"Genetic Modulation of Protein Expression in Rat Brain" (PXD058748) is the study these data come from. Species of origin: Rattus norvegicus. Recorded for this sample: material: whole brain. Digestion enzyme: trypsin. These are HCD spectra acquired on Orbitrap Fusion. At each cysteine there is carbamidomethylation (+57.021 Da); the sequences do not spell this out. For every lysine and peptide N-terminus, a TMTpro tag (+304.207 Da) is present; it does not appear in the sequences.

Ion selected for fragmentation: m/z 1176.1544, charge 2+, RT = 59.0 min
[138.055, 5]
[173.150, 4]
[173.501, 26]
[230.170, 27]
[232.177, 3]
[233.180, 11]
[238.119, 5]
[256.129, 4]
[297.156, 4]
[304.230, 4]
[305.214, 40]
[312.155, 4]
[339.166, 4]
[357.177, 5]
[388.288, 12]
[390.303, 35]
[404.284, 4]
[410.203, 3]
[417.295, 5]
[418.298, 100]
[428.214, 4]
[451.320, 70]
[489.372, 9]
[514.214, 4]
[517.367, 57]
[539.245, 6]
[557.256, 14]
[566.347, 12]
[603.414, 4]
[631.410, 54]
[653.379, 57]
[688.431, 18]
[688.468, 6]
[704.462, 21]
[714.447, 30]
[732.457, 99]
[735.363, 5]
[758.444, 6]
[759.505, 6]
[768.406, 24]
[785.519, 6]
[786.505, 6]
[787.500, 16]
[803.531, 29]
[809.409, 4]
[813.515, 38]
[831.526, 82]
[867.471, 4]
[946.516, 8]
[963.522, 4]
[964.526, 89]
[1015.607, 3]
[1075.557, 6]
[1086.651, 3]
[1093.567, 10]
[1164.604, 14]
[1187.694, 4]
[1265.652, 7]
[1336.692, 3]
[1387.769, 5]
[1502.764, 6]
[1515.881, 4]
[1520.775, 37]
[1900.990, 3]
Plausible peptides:
* LVNTVPSATAEPVDSDK: firm
Calculated mass: 2350.2877 Da
Explained intensity: 83%
Bond coverage: 15 of 16
Measured neutral mass: 2350.294 Da
Residues whose order the peaks leave open: P6-S7
Annotation: 238.119 [int PSA-H2O], 256.129 [int PSA], 305.214 [intact tag], 312.155 [int PVD], 357.177 [int PSAT], 390.303 [a1], 418.298 [b1], 428.214 [int PSATA], 451.320 [y1], 489.372 [a2], 514.214 [int PVDSD], 517.367 [b2], 557.256 [int PSATAE], 566.347 [y2], 603.414 [a3], 631.410 [b3], 653.379 [y3], 704.462 [a4], 714.447 [b4-H2O], 732.457 [b4], 768.406 [y4], 803.531 [a5], 813.515 [b5-H2O], 831.526 [b5], 867.471 [y5], 946.516 [y6-H2O], 964.526 [y6], 1015.607 [b7], 1075.557 [y7-H2O], 1086.651 [b8], 1093.567 [y7], 1164.604 [y8], 1187.694 [b9], 1265.652 [y9], 1336.692 [y10], 1387.769 [b11], 1502.764 [y12-H2O], 1520.775 [y12], 1900.990 [b16]